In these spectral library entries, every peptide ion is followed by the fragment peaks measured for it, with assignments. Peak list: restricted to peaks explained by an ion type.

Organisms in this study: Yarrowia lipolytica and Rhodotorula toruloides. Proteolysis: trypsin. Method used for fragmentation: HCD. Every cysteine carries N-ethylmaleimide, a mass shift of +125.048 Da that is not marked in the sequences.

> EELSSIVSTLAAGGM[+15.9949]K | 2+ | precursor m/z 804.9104
129.102   10.1 <y1-H2O>
147.113   13.8 <y1>
231.098   15.9 <a2>
241.082   16.6 <b2-H2O>
259.093   62.6 <b2>
354.167   18.4 <b3-H2O>
372.179   19.7 <b3>
408.189   24.7 <y4>
441.201   18.8 <b4-H2O>
528.236   17.3 <b5-H2O>
550.261   19.4 <y6>
641.323   18.1 <b6-H2O>
663.352   21.9 <y7>
764.403   21.1 <y8>
851.432   92.6 <y9>
886.499   26.0 <y10-CH4SO>
950.504   100.0 <y10>
1150.612   44.0 <y12>
1237.643   46.0 <y13>
Probability correct: 99%

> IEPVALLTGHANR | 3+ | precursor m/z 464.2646
110.071   6.6 <H immonium>
157.133   5.3 <int(AL-CO)>
169.133   44.5 <int(PV-CO)>
175.118   7.5 <y1>
185.128   7.7 <int(AL)>
197.128   29.1 <int(PV)>
215.138   70.0 <a2>
243.133   39.7 <b2>
249.132   3.8 <y4^2>
268.165   33.3 <int(PVA)>
328.165   9.7 <y6^2>
360.198   9.0 <y3>
381.248   15.1 <int(PVAL)>
383.556   100.0 <y11^3>
384.710   12.7 <y7^2>
441.250   13.3 <y8^2>
476.770   58.6 <y9^2>
497.255   7.4 <y4>
526.303   22.5 <y10^2>
554.279   24.1 <y5>
565.820   4.5 <y11-H2O^2>
574.831   81.1 <y11^2>
630.346   6.3 <y12-H2O^2>
655.328   60.9 <y6>
768.411   53.6 <y7>
881.495   27.8 <y8>
952.533   51.1 <y9>
1051.600   7.5 <y10>
Probability correct: 99%

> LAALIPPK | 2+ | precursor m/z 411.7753
129.102   1.2 <y1-H2O>
147.112   3.3 <y1>
157.132   31.9 <a2>
185.127   29.1 <b2>
195.112   1.1 <int(PP)>
211.143   3.7 <int(IP)>
226.154   1.6 <y2-H2O>
227.175   1.1 <int(LI)>
244.164   11.8 <y2>
256.164   14.1 <b3>
298.211   2.8 <int(ALI)>
323.207   3.8 <y3-H2O>
341.217   100.0 <y3>
341.254   3.1 <a4>
369.248   5.2 <b4>
454.301   8.5 <y4>
567.387   3.1 <y5>
638.423   32.5 <y6>
709.459   18.0 <y7>
Probability correct: 99%

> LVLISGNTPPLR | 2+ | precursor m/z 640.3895
175.119   3.7 <y1>
185.165   27.5 <a2>
199.180   13.1 <int(LI-CO)>
201.124   1.4 <int(IS)>
213.160   41.7 <b2>
227.175   6.7 <int(LI)>
314.209   3.0 <int(LIS)>
326.244   34.8 <b3>
360.149   1.5 <int(SGNT)>
385.257   1.3 <y3>
411.333   5.0 <a4>
413.275   2.4 <int(VLIS)>
439.329   3.7 <b4>
465.285   2.0 <y4-NH3>
477.772   3.0 <y9^2>
482.309   22.1 <y4>
525.310   5.4 <y10-H2O^2>
525.802   1.3 <y10-NH3^2>
526.362   1.7 <b5>
534.315   6.3 <y10^2>
583.359   6.0 <y5>
697.402   6.8 <y6>
737.399   1.9 <y7-NH3>
754.421   27.9 <y7>
798.468   2.7 <b8>
823.442   4.6 <y8-H2O>
824.426   4.4 <y8-NH3>
841.452   100.0 <y8>
936.528   3.0 <y9-H2O>
937.512   1.2 <y9-NH3>
954.536   41.5 <y9>
1067.620   40.6 <y10>
Probability correct: 99%

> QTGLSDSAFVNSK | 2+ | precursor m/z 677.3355
120.080   2.3 <F immonium>
129.101   3.7 <y1-H2O>
130.086   2.7 <y1-NH3>
147.112   5.7 <y1>
159.077   2.3 <int(TG)>
202.118   8.2 <a2>
212.102   9.4 <b2-H2O>
213.086   6.1 <b2-NH3>
216.133   3.4 <y2-H2O>
230.113   16.2 <b2>
234.144   12.7 <y2>
269.123   4.3 <b3-H2O>
287.136   5.2 <b3>
331.161   7.3 <y3-NH3>
348.187   27.3 <y3>
382.207   3.9 <b4-H2O>
383.193   10.7 <b4-NH3>
447.255   16.0 <y4>
470.225   9.0 <b5-NH3>
584.268   3.9 <b6-H2O>
594.325   18.8 <y5>
665.365   11.4 <y6>
668.331   100.0 <precursor-H2O^2>
742.329   4.5 <b8-H2O>
752.393   24.2 <y7>
867.421   28.6 <y8>
889.413   10.2 <b9-H2O>
936.450   7.8 <y9-H2O>
954.454   76.4 <y9>
988.470   5.0 <b10-H2O>
1067.533   5.9 <y10>
1124.561   42.6 <y11>
1225.602   5.7 <y12>
Probability correct: 99%